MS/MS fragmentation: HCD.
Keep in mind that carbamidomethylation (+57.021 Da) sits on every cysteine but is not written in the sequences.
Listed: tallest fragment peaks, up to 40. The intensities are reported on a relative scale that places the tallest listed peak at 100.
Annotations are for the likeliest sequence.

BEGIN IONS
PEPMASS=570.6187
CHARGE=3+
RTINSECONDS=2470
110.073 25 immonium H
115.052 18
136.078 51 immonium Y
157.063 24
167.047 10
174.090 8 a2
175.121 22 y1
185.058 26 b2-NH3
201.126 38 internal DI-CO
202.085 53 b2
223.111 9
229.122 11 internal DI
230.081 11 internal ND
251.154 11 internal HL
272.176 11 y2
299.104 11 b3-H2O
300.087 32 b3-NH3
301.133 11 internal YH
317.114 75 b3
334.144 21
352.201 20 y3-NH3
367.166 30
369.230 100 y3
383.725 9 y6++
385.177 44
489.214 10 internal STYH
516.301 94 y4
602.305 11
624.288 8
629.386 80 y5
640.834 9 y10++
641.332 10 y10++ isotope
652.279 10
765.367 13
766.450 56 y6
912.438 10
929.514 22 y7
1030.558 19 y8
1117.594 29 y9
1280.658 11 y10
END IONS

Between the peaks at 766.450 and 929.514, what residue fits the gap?
Here the gap is 163.064, a match for tyrosine (Y) with its residue mass of 163.063.

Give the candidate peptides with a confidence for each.
1. SNDIYSTYHLFPPR 0.99

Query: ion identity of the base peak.
m/z 369.230 is y3: the last 3 residues (PPR), charge 1+.